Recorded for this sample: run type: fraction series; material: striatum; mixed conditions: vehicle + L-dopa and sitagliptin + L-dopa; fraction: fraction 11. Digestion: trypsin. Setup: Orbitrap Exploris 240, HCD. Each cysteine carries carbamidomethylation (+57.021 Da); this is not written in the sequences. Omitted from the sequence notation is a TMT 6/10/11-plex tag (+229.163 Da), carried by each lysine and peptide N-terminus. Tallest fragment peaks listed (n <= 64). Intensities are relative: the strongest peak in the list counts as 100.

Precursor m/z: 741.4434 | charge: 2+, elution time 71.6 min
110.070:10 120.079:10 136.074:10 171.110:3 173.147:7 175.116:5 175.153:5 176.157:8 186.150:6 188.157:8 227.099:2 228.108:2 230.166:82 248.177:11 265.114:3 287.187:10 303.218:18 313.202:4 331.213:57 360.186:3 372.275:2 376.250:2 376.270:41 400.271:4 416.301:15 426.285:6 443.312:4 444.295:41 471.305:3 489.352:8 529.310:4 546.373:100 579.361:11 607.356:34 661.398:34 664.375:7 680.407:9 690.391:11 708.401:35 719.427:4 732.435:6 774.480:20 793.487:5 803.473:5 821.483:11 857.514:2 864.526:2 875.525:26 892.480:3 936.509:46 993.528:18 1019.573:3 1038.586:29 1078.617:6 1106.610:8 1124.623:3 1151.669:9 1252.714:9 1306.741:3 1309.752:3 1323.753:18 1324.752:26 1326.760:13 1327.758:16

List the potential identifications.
{"TIYTIDGLK": "99%"}

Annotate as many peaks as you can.
y1 = 376.270 | y2 = 489.352 | y3 = 546.373 | y4 = 661.398 | y5 = 774.480 | y6 = 875.525 | y7 = 1038.586 | y8 = 1151.669 | b1 = 331.213 | b2 = 444.295 | b3 = 607.356 | b4 = 708.401 | b5 = 821.483 | b6 = 936.509 | b7 = 993.528 | b8 = 1106.610 | y6-18 = 857.514 | b2-18 = 426.285 | b4-18 = 690.391 | b5-18 = 803.473 | a1 = 303.218 | a2 = 416.301 | a3 = 579.361 | a4 = 680.407 | a5 = 793.487 | a8 = 1078.617 | p-18^2+ = 732.435 | GL internal = 171.110 | YT internal = 265.114 | Y immonium = 136.074 | whole tag = 230.166